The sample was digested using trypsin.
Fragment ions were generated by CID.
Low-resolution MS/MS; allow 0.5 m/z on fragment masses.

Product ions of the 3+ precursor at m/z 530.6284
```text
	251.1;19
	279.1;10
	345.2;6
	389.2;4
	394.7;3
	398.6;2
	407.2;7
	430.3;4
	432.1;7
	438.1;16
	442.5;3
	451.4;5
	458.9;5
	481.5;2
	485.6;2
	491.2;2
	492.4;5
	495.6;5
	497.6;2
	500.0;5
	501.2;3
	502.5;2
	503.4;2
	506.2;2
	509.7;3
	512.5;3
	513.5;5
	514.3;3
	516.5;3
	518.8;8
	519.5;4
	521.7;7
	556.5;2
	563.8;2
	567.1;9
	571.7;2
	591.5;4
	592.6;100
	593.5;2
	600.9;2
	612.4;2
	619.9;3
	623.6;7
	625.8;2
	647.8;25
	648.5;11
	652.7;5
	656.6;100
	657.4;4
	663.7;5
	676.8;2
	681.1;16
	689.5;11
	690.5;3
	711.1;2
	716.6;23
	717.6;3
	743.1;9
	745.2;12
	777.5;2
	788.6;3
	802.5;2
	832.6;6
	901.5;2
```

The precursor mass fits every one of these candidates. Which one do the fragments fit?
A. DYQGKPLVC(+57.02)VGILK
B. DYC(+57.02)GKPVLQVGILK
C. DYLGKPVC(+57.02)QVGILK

Answer: A

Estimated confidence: confident
Explained peaks: 251.1 -> a2, 279.1 -> b2, 389.2 -> b3-H2O, 407.2 -> b3, 430.3 -> y4, 438.1 -> y12+++, 500.0 -> y9++, 592.6 -> y11++, 656.6 -> y12++, 689.5 -> y6 or b6, 788.6 -> y7, 802.5 -> b7